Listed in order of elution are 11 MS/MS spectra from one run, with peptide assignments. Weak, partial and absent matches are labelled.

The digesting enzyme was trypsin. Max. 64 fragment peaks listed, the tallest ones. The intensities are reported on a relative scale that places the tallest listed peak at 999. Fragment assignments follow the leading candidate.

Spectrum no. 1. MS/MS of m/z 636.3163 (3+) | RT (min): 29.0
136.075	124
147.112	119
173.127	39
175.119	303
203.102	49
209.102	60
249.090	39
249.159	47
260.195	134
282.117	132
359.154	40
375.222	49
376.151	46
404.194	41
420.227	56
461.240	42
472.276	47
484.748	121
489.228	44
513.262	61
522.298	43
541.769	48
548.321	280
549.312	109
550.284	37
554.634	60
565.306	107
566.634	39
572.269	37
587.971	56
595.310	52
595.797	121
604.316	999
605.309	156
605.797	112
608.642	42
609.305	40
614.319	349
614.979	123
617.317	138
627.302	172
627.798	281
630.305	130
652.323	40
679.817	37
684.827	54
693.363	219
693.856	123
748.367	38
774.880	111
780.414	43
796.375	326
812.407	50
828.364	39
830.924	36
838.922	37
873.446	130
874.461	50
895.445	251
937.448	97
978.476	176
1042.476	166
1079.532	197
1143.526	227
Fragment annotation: Imm-Y at 136.08; y1 at 175.12; b3 at 282.12; b8^2 at 420.23; b9^2 at 484.75; b10^2 at 513.26; b11^2 at 541.77; y4 at 548.32; b12^2 at 605.80; precursor-CH4SO^3 at 614.32; y13^2 at 748.37; y14-CH4SO^2 at 780.41; y14^2 at 812.41; y8-CH4SO at 873.45; y8 at 937.45
First choice: SGHKKPGFEGGQM[Oxidation]PLYR picked at isotope +2 (probable)

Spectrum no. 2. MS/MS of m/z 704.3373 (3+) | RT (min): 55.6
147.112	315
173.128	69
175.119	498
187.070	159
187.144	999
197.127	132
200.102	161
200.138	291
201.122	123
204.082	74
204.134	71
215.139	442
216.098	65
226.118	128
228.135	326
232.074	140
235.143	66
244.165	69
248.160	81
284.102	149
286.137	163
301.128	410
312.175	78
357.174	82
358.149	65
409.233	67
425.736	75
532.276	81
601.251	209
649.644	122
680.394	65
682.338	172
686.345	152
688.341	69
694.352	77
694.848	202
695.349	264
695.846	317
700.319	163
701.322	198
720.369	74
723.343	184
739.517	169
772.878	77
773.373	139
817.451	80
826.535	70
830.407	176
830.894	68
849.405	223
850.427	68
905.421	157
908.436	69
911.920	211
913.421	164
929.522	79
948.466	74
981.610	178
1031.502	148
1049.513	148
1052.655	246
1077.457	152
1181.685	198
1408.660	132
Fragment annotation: y1 at 147.11; y2 at 248.16; b2 at 301.13; b3 at 358.15; y7^2 at 409.23; y6 at 680.39; b6 at 701.32; y7 at 817.45; y12 at 1408.66
First choice: YHGLTEPDESYHGVIYTK picked at isotope +2 (probable)

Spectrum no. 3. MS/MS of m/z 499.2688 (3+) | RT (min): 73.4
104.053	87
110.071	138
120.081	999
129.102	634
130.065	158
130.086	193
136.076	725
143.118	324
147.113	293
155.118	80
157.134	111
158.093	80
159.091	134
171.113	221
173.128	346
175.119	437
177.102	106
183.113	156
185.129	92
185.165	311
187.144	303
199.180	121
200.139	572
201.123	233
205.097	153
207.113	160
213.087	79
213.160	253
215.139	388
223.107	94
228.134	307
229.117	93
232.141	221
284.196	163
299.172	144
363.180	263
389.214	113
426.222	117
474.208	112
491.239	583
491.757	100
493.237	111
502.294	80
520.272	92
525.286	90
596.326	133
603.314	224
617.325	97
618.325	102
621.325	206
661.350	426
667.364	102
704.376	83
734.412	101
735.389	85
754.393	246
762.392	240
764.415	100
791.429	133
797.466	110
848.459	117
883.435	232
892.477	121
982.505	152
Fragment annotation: Imm-M at 104.05; Imm-Y at 136.08; y1-NH3 at 158.09; y1 at 175.12; y2 at 232.14; int GIQ at 299.17; y3 at 363.18; y4-NH3 at 474.21; y4 at 491.24; b4 at 520.27; b5-H2O at 603.31; b5 at 621.33; y6 at 661.35; b6 at 734.41; y7 at 762.39; b8 at 892.48
First choice: KLYDTLTGIQMGR (secure)
Precursor error: -1.3 ppm; Termini: one end was not made by the enzyme

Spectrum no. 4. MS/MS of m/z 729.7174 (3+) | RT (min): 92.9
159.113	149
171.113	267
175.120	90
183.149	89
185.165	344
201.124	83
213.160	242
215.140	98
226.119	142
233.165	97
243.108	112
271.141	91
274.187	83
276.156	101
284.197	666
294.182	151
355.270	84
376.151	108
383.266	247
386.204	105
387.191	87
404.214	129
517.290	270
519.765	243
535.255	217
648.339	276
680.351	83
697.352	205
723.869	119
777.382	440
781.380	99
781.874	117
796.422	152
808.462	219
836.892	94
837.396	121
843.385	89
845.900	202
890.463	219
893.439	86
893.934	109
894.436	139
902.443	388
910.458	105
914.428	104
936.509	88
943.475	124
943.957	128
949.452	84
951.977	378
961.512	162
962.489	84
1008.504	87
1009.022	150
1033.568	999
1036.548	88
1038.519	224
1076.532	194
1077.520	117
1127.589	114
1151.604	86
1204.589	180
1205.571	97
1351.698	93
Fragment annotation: b2 at 171.11; int IV-CO at 185.17; int IV at 213.16; y2 at 276.16; b3 at 284.20; a4 at 355.27; b4 at 383.27; y3-H2O at 386.20; y3-NH3 at 387.19; y3 at 404.21; y4 at 535.26; y5 at 648.34; y12^2 at 723.87; y6 at 777.38; y13^2 at 781.38; y14-H2O^2 at 836.89; y14-NH3^2 at 837.40; y14^2 at 845.90; y7 at 890.46; y15-H2O^2 at 893.44; y15-NH3^2 at 893.93; y15-NH3^2 isotope at 894.44; y15^2 at 902.44; y16^2 at 951.98; y8 at 961.51; y9 at 1076.53; y10 at 1204.59
First choice: GIIVIEDNKQDAIELMQEK picked at isotope +1 (secure)

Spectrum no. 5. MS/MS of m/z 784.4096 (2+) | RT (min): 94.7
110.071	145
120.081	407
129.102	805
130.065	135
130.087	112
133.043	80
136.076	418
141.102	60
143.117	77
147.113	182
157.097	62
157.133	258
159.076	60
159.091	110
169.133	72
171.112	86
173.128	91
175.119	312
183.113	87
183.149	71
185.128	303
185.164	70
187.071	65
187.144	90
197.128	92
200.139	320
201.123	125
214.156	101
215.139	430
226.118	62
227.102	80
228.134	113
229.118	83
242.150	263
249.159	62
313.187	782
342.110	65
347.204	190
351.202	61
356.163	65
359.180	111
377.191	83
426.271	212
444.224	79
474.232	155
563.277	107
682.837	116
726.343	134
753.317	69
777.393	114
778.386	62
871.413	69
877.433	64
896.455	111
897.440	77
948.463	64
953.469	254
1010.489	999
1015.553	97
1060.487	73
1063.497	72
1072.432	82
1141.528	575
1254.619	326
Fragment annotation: -
First choice: unknown

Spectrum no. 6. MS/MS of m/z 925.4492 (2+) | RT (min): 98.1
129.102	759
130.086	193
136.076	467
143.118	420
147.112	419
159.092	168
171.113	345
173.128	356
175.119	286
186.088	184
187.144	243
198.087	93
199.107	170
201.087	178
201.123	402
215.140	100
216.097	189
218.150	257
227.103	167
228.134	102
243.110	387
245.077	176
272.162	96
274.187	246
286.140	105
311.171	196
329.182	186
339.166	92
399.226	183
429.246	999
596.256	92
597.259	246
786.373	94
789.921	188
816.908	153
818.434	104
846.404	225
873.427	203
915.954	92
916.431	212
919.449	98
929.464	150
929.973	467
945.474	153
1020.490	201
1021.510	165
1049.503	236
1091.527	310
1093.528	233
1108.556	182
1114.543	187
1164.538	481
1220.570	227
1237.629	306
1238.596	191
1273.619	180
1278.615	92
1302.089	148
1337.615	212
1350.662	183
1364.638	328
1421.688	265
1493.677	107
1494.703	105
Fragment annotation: y1-H2O at 129.10; y1-NH3 at 130.09; y1 at 147.11; a2 at 173.13; b2 at 201.12; b3 at 272.16; y4 at 429.25; y8 at 873.43; precursor-H2O^2 at 915.95; precursor-NH3^2 at 916.43; y9 at 1020.49; y10 at 1091.53; y11 at 1220.57
First choice: TVAEN[Deamidated]LEAFDDLTPGQK picked at isotope +1 (probable)

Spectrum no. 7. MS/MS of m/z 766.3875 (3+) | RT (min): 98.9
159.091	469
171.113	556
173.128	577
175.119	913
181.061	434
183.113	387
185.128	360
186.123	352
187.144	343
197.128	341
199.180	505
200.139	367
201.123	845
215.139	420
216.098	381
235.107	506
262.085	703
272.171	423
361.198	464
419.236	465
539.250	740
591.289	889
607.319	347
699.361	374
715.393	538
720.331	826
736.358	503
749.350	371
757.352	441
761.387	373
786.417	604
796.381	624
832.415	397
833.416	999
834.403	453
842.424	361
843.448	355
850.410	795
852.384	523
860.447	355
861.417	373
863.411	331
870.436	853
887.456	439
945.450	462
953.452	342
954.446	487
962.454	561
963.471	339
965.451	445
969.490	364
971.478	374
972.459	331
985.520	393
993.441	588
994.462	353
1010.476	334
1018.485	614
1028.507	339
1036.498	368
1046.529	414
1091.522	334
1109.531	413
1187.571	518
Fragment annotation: y1 at 175.12; y5 at 607.32; y6 at 736.36; y7-H2O at 832.42; y7-H2O isotope at 833.42; y7 at 850.41
First choice: YSNIAHLLGLSNYNEVM[Oxidation]SVR picked at isotope +1 (uncertain)

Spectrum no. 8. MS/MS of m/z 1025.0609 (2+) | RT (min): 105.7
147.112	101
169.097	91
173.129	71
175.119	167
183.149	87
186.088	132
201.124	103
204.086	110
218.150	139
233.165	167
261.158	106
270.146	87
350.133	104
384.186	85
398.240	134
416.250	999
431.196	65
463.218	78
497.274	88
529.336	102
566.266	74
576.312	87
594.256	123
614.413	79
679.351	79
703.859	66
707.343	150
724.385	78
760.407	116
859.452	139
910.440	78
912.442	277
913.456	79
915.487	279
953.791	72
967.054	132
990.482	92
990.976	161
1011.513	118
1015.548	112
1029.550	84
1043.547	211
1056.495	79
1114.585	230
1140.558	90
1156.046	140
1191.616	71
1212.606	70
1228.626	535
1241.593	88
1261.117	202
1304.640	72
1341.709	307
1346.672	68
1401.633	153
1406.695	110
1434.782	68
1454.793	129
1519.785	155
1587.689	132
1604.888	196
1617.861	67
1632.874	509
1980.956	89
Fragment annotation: y1 at 147.11; y2-NH3 at 201.12; y2 at 218.15; int PTA at 270.15; int PASQ at 384.19; y4-H2O at 398.24; y4 at 416.25; int PASQI at 497.27; y5 at 529.34; b13^2 at 703.86; b14^2 at 760.41; b8 at 910.44; y18^2 at 967.05; precursor-H2O^2 at 1015.55; b11 at 1191.62; b13 at 1406.70; b14 at 1519.79; a15 at 1604.89; b15 at 1632.87
First choice: DTGRYGFLLPASQIIPTAK picked at isotope +1 (probable)

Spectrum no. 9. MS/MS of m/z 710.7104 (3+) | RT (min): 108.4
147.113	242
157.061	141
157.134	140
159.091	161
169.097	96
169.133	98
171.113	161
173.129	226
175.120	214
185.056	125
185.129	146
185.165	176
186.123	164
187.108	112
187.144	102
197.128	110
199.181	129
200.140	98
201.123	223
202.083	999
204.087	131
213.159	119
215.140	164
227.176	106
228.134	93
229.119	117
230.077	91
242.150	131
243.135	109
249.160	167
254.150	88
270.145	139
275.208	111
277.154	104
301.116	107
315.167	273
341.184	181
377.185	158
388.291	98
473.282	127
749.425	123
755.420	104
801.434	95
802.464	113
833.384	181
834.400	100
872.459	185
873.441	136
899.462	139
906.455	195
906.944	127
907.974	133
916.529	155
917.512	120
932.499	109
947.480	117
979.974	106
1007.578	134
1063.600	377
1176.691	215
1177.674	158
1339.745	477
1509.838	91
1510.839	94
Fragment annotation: y1 at 147.11; Imm-W at 159.09; b2-NH3 at 185.06; b2 at 202.08; y2 at 275.21; b3 at 315.17; y3 at 388.29; y12^2 at 755.42; y14^2 at 872.46; y15-NH3^2 at 899.46; y15^2 at 907.97; y7 at 916.53; y8 at 1063.60; y9 at 1176.69; y10 at 1339.75; y12 at 1509.84; y12 isotope at 1510.84
First choice: SNLASM[Oxidation]GIYIFNWDILKK picked at isotope +1 (secure)

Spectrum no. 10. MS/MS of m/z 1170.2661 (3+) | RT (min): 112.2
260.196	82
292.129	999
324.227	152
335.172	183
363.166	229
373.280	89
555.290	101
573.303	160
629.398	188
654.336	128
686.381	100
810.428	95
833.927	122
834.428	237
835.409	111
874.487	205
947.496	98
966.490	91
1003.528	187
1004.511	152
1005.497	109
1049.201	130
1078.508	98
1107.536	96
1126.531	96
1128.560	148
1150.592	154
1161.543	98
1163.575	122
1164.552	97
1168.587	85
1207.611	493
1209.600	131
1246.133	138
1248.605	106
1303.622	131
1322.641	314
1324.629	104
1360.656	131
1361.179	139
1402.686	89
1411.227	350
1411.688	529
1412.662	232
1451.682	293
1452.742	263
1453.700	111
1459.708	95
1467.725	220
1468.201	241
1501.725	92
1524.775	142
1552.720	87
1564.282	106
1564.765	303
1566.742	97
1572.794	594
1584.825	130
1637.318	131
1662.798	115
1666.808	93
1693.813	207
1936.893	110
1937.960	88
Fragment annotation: y2 at 260.20; b3 at 292.13; int PLI at 324.23; a4 at 335.17; b4 at 363.17; y3 at 373.28; b6-H2O at 555.29; b6 at 573.30; y6 at 629.40; b7 at 686.38; y8 at 874.49; y9 at 1003.53; y10 at 1150.59; y11 at 1207.61; y23^2 at 1246.13; y12 at 1322.64; y26-NH3^2 at 1402.69; y13 at 1451.68; y27^2 at 1467.73; b28^2 at 1468.20; y29-NH3^2 at 1564.28; y14 at 1564.77; y29^2 at 1572.79; y15 at 1693.81
First choice: SFGAPLITNDGVSIAKEIELEDGFENMGAQIIK picked at isotope +2 (favoured); SFGAPLITN[Deamidated]DGVSIAKEIELEDGFENMGAQIIK picked at isotope +1 (outside chance)

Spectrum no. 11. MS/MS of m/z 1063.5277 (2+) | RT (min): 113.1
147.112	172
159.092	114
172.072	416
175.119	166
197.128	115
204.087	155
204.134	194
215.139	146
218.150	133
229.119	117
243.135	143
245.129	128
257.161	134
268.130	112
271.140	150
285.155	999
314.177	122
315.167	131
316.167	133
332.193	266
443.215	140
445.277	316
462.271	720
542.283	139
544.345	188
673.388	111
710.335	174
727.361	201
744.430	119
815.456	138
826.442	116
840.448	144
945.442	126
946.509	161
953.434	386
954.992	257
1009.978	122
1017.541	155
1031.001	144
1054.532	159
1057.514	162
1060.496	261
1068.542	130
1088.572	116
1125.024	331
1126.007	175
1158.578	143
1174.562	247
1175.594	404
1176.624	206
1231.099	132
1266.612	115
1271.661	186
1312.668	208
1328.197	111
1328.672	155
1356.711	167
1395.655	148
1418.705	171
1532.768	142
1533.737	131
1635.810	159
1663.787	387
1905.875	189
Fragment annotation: y1 at 147.11; y2 at 218.15; int PFA at 316.17; y4 at 462.27; b16-H2O^2 at 945.44; y16^2 at 954.99; precursor-NH3^2 at 1054.53; b9 at 1057.51; y9 at 1068.54; b10 at 1158.58; b11 at 1271.66; b12 at 1418.71; b13 at 1532.77; a14 at 1635.81; b14 at 1663.79
First choice: TDEEARELLTLFNMPFAK picked at isotope +1 (probable)